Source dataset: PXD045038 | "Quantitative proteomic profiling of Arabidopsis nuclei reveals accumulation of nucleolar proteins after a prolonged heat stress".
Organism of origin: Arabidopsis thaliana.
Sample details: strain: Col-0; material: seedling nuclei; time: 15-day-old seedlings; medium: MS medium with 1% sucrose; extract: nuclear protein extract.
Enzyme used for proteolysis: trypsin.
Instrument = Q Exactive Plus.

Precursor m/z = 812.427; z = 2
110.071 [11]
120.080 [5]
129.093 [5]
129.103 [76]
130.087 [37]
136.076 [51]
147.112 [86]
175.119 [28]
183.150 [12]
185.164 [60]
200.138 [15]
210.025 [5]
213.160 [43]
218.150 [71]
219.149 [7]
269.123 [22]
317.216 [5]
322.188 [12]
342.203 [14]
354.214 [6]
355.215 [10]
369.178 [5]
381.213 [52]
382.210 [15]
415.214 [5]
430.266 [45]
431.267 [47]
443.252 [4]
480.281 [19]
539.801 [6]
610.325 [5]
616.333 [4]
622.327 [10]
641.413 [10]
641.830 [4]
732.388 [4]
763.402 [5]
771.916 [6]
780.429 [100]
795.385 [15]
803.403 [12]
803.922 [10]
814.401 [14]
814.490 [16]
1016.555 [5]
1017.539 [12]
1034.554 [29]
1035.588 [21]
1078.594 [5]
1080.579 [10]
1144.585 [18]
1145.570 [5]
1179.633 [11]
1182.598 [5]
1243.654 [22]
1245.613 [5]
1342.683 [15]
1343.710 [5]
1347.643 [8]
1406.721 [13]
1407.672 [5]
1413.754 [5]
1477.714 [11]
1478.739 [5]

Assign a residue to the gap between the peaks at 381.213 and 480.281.
Here the gap is 99.068, a match for valine (V) with its residue mass of 99.068.

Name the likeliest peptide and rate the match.
VLETM(ox)PTRAEVYAK
Match probability: 99%

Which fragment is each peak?
y1 147.112
y2 218.150
y3 381.213
y4 480.281
y9 1034.554
y11²⁺ 641.830
b2 213.160
b3 342.203
b4 443.252
b10 1144.585
b11 1243.654
b11²⁺ 622.327
b12 1406.721
b13 1477.714
y1-H2O 129.103
y1-NH3 130.087
y2-H2O 200.138
y9-H2O 1016.555
y9-NH3 1017.539
b11-CH4SO 1179.633
a2 185.164
precursor-CH4SO²⁺ 780.429
precursor-H2O²⁺ 803.403
precursor-NH3²⁺ 803.922
immonium Y 136.076

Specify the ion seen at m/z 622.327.
For m/z 622.327, the assignment is b11²⁺: the first 11 residues (VLETMPTRAEV), charge 2+.

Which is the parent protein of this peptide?
Large ribosomal subunit protein uL10c (RPL10, Q9FY50), residues 167 to 180 (other genes whose proteins hold it: 1).